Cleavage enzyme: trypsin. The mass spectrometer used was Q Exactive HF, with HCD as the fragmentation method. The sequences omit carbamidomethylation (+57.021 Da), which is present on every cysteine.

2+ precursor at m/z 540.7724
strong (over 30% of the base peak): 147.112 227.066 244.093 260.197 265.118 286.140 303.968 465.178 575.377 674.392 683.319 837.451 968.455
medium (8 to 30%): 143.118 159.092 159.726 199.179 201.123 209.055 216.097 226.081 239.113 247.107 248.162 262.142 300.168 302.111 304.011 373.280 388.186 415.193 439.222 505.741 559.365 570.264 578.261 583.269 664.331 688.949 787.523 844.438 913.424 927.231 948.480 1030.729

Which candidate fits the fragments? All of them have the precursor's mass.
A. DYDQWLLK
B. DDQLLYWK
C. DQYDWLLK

DQYDWLLK, candidate C.

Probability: 99%
Assignments: y6 at 837.45 | y1 at 147.11 | b2 at 244.09 | y2 at 260.20 | b2-NH3 at 227.07 | y5 at 674.39 | internal YDW at 465.18 | y3 at 373.28 | immonium W at 159.09 | internal YDWL at 578.26 | y4 at 559.37 | y7-NH3 at 948.48 | a2 at 216.10 | b2-H2O at 226.08 | internal DW at 302.11